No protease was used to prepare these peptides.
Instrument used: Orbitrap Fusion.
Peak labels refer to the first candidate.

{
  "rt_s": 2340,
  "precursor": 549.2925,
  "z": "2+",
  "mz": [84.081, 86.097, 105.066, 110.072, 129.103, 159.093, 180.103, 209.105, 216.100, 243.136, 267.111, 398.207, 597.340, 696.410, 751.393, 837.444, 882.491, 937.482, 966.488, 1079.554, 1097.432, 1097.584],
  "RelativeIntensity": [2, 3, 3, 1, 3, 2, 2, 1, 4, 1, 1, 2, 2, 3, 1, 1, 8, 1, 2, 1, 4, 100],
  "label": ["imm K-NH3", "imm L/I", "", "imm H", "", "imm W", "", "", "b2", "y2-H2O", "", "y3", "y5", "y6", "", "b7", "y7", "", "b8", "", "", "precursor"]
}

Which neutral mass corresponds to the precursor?
1096.570 Da [(m/z − 1.00728) × 2].

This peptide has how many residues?
9 residues long.

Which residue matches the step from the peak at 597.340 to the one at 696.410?
Spacing 99.070 -> valine (V), residue mass 99.068.

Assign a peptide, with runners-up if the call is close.
SQWVKAHEL
Assignment confidence: near certain, 99%
Competing matches: nothing close